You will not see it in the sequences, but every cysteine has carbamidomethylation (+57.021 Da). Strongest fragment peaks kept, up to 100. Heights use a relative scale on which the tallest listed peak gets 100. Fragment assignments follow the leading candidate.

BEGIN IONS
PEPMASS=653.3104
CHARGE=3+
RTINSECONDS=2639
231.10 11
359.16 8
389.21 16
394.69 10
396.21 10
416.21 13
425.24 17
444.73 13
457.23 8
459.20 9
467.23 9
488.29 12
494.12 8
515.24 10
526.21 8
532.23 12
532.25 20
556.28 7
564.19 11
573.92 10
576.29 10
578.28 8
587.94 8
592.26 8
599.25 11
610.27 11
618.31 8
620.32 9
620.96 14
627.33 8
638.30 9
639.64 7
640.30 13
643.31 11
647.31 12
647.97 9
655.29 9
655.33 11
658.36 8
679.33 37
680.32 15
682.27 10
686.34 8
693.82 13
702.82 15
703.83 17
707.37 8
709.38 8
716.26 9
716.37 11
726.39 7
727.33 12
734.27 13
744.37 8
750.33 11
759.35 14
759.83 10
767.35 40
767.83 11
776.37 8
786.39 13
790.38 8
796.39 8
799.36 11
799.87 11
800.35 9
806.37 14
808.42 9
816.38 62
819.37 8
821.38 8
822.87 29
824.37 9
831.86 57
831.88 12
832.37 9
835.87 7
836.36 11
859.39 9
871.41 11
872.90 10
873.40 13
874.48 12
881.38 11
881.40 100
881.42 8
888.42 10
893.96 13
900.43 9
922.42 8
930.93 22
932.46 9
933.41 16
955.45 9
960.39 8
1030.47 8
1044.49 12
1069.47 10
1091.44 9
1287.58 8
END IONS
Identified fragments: 881.40 [y14++] | 816.38 [y6+] | 831.86 [y13++] | 767.35 [y12++] | 679.33 [y5+] | 822.87 [y13-H2O++] | 930.93 [y15++] | 532.25 [y4+] | 425.24 [b4+] | 702.82 [y11++] | 620.96 [y15+++] | 693.82 [y11-H2O++] | 640.30 [b11++] | 647.31 [parent-H2O+++] | 1044.49 [y8+] | 799.36 [y6-NH3+] | 655.33 [b6+] | 515.24 [y4-NH3+] | 459.20 [internal VEET] | 922.42 [y15-NH3++] | 578.28 [y9-NH3++] | 587.94 [y14+++] | 457.23 [internal VVEE] | 627.33 [a6+]
Suggested sequence: PVVEETMQDIHFHYGR [high, 99%]
Modified residues: none
Chemical formula: C87H128N24O26S
Error: -3.0 ppm
Backbone bonds with an ion: 10 of 15
Precursor neutral mass: 1956.909 Da
Order not fixed by the main ion series: M7-Q8, D9-I10, H13-R16

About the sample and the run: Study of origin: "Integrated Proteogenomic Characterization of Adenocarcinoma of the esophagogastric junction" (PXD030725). Species sampled: Homo sapiens. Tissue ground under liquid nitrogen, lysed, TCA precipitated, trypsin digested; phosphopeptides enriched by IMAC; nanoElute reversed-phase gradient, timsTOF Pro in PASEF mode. The enzyme used for digestion was trypsin.